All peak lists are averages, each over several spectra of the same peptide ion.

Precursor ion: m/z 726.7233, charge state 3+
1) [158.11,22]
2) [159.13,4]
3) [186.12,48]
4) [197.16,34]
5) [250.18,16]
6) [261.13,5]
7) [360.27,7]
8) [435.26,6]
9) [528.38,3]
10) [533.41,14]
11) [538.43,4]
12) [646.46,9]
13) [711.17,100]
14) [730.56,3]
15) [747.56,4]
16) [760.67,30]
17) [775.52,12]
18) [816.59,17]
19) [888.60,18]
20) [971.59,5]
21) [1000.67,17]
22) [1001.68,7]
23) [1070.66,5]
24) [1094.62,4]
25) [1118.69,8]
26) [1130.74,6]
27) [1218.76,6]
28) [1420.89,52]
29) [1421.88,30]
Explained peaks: y5 at 533.41, y6 +I at 646.46, y8 +GL at 816.59, y10 +IA at 1000.67, y14 at 1420.89, y14++ at 711.17, y15++ +V at 760.67, b2 +NA at 186.12, a2 at 158.11, a4 at 435.26, a7 at 730.56, y10 iso1 at 1001.68, y14 iso1 at 1421.88
Assignment: NANYPVVPGHEIAGLITEVGK
Chance of being right: 90%
Next best: -
Mods: none
Chemical formula: C98H156N26O30
Theoretical neutral mass: 2177.1481 Da
Order not fixed by the main ion series: N1-A2, N3-V6, P8-E11, I12-A13, G14-L15, T17-K21

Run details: The sample material stems from Zea mays. For these spectra the fragmentation method was HCD. The fragment scans are low resolution (about ±0.5 m/z).